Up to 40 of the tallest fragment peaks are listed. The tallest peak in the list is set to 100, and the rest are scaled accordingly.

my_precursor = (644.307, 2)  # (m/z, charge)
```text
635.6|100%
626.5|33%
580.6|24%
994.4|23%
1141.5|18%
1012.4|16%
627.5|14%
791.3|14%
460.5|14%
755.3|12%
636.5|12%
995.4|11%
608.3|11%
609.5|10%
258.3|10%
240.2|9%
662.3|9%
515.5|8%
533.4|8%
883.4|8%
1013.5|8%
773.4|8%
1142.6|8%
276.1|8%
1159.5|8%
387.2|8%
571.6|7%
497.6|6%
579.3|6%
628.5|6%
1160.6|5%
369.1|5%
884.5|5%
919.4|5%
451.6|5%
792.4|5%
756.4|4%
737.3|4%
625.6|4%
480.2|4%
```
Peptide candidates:
- [Gln->pyro-Glu]-QQEKEEKEEK: 99%
Mods: cyclisation to pyroglutamate on the N-terminus; Formula: C53H86N14O23; Monoisotopic mass: 1286.5990 Da; Intensity explained: 76%; Backbone bonds with an ion: 8 of 9; Protein match: Proteasome activator complex subunit 1 (Psme1, P97371); Location: 80-89; Species: Mus musculus; Precursor neutral mass: 1286.599 Da; Order not shown by the fragments: Q1-Q2
Marked peaks:
276.1  y2
533.4  y4
662.3  y5
791.3  y6
919.4  y7
460.5  y7(2+)
240.2  b2
369.1  b3
626.5  b5
755.3  b6
883.4  b7
1012.4  b8
1141.5  b9
773.4  y6-H2O
1159.5  y9-NH3
480.2  b4-NH3
608.3  b5-H2O
737.3  b6-H2O
994.4  b8-H2O
635.6  precursor-H2O(2+)
627.5  b5 isotope
756.4  b6 isotope
792.4  y6 isotope
884.5  b7 isotope
1013.5  b8 isotope
1142.6  b9 isotope
1160.6  y9-NH3 isotope

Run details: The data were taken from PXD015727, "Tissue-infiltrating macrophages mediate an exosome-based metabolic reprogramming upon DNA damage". Source species: Mus musculus. Sample conditions: run type: fraction series; material: bone marrow-derived macrophage conditioned medium; medium: serum-free medium; time: 24 hours culture; extract: SDS-PAGE gel slices, in-gel trypsin digest. Proteolysis: trypsin. The data come from LTQ Orbitrap. MS2 resolution: low (0.5 m/z tolerance).